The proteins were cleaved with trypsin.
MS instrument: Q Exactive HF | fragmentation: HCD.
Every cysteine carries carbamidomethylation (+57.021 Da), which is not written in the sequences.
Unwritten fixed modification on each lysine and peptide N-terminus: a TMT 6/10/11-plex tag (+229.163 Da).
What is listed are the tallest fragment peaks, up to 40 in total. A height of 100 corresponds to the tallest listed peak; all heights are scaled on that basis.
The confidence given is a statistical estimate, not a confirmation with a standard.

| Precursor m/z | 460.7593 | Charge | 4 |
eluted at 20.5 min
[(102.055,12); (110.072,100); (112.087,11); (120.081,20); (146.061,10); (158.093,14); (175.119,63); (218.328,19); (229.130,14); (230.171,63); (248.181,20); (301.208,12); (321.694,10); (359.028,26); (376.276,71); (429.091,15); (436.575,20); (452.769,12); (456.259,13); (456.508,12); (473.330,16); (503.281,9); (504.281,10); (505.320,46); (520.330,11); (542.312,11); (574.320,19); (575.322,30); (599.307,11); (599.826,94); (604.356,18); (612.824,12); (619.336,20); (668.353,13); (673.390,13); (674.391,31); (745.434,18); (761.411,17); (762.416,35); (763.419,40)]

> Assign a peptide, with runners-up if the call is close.
VFQPRPEDHEK
Confidence: high

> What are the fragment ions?
- 376.276: y1
- 505.320: y2
- 321.694: y3++
- 542.312: b7++
- 599.826: b8++
- 668.353: b9++
- 456.259: p-H2O++++
- 456.508: p-NH3++++
- 102.055: E immonium
- 110.072: H immonium
- 112.087: R-NH3 immonium
- 120.081: F immonium
- 230.171: tag ion

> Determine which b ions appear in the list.
b7, b8 and b9.

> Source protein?
Large ribosomal subunit protein uL30m (Mrpl30, P0C2C1), residues 45 to 55.